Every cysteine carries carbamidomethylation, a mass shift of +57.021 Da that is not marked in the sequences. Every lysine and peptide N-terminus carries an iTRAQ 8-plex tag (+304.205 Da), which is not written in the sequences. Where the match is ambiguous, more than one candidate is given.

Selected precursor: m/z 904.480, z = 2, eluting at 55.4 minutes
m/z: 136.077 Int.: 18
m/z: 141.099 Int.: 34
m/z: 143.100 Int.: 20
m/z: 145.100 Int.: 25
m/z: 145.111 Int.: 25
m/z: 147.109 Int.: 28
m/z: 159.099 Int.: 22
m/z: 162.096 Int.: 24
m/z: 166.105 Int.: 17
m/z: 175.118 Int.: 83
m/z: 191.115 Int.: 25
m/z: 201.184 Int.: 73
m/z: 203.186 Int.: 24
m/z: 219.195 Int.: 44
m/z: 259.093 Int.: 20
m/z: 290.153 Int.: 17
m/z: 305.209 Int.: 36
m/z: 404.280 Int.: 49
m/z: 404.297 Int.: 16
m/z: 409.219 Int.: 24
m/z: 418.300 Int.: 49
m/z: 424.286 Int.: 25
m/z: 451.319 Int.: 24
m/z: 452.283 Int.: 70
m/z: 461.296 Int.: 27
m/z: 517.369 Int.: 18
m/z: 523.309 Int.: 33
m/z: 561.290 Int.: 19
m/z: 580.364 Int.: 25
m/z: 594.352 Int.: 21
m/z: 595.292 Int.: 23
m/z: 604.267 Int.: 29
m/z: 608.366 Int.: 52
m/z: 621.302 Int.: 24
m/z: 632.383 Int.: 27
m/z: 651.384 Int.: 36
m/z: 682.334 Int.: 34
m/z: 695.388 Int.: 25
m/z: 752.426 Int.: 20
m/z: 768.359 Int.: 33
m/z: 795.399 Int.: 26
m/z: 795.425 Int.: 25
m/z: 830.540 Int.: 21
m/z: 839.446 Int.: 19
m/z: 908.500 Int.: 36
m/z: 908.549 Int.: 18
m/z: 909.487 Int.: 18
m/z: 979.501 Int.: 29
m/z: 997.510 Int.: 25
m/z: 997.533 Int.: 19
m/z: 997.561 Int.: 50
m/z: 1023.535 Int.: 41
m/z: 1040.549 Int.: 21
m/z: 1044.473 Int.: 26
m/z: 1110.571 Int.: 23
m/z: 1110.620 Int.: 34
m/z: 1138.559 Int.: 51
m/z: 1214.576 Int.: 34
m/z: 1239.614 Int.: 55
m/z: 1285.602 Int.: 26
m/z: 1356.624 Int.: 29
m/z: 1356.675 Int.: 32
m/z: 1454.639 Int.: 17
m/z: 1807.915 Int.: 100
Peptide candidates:
  FAAGLFEFPFSDR (prob. 99%)
Mods: only the fixed ones
Molecular formula: C80[13C]7H122N19[15N]O22
Calculated mass: 1806.9248 Da
Intensity explained: 31%
Bonds covered: 8 of 12
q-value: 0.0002
Neutral mass: 1806.945 Da
Stretches of unproven order: F6-E7, P9-D12
What each peak is: 175.118 = y1; 305.209 = whole tag; 424.286 = a1; 452.283 = b1; 523.309 = b2; 594.352 = b3; 604.267 = y5-NH3; 621.302 = y5; 651.384 = b4; 768.359 = y6; 1040.549 = b7; 1044.473 = y8; 1214.576 = y10; 1285.602 = y11; 1356.675 = y12; 1807.915 = p

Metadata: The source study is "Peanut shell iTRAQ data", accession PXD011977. The origin of the sample is Arachis hypogaea. Digestion of the proteins employed trypsin. Which instrument? TripleTOF 5600.